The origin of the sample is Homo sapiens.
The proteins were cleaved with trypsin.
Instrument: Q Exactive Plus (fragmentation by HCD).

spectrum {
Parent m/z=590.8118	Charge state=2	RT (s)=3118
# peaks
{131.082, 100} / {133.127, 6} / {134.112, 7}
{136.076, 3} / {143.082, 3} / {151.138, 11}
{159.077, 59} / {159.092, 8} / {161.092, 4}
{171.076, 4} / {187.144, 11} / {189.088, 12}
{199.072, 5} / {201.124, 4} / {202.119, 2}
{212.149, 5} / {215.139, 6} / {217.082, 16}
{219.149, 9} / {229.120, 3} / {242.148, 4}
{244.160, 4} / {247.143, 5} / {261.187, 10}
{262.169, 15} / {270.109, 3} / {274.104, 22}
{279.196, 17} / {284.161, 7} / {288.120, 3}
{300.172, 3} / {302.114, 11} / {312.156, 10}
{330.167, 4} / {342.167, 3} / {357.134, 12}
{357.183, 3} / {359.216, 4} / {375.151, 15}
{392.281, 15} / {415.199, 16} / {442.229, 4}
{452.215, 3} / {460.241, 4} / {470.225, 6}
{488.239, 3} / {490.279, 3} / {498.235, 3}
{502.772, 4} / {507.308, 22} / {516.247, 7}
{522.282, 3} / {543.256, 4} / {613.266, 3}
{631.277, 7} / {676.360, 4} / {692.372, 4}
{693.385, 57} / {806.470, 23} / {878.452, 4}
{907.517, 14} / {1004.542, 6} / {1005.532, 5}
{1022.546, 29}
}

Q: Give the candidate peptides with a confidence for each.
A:
1. SADTLWDIQK[+4.0251], probability 99%

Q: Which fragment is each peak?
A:
y1 151.14
y2 279.20
y3 392.28
y4 507.31
y5 693.39
y6 806.47
y7 907.52
y8 1022.55
b2 159.08
b3 274.10
b4 375.15
b5 488.24
y1-H2O 133.13
y1-NH3 134.11
y2-H2O 261.19
y2-NH3 262.17
y4-NH3 490.28
y5-NH3 676.36
y8-H2O 1004.54
y8-H2O 2+ 502.77
b5-H2O 470.23
a2 131.08
a5 460.24
internal TL-CO 187.14
internal DT-CO 189.09
internal DT-H2O 199.07
internal DI-CO 201.12
internal TL 215.14
internal DT 217.08
internal DI 229.12
internal IQ 242.15
internal ADT-H2O 270.11
internal ADT 288.12
internal LW 300.17
internal WD 302.11
internal DTL-H2O 312.16
internal DTL 330.17
internal LWD 415.20
internal DTLW 516.25
internal WDIQ 543.26
immonium W 159.09

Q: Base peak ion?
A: The ion a2 gives the peak at m/z 131.082; it corresponds to the first 2 residues (SA), charge 1+, minus CO.

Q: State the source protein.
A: L-lactate dehydrogenase B chain (LDHB, P07195), residues 320 to 329.